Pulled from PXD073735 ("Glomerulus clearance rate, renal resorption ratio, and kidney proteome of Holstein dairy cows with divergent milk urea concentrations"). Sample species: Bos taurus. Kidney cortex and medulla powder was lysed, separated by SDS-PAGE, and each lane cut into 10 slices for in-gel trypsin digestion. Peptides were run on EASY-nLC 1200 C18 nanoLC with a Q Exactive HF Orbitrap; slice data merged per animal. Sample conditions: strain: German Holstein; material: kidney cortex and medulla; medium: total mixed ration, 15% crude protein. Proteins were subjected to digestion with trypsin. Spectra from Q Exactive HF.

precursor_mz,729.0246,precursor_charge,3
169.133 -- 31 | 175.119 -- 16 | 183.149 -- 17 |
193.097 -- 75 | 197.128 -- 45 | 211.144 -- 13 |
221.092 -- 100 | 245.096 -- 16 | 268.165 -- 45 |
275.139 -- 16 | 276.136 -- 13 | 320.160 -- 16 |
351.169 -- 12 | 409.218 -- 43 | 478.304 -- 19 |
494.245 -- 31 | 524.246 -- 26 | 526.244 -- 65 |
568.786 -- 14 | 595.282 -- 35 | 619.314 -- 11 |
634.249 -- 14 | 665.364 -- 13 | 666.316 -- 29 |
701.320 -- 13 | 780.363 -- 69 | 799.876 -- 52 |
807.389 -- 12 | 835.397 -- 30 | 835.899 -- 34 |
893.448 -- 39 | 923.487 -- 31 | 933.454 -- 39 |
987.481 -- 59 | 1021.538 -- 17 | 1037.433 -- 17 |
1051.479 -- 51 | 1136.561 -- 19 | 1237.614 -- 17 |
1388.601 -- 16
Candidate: GYVPVAPIC[+47.9847]TDKINAADYAR
Estimated probability: 90%
Could also be: -
Mods: trioxidation on C9 | Elemental formula: C95H149N25O32S | Theoretical neutral mass: 2184.0521 Da | Precursor error: -0.1 ppm | Intensity explained: 71% | Backbone bonds with an ion: 15 of 19 | Protein's organism: Bos taurus | Neutral mass: 2184.052 Da
Fragment ions: internal VP-CO = 169.133, y1 = 175.119, internal PI-CO = 183.149, a2 = 193.097, internal VP = 197.128, internal PI = 211.144, b2 = 221.092, internal PVA = 268.165, b3 = 320.160, y3 = 409.218, internal PVAPI = 478.304, y4 = 524.246, y10(2+) = 568.786, y5 = 595.282, y11(2+) = 619.314, y6 = 666.316, y7 = 780.363, y14(2+) = 799.876, y15(2+) = 835.397, y15(2+) 13C = 835.899, y8 = 893.448, y17(2+) = 933.454, y9 = 1021.538, y10 = 1136.561, y11 = 1237.614, y12 = 1388.601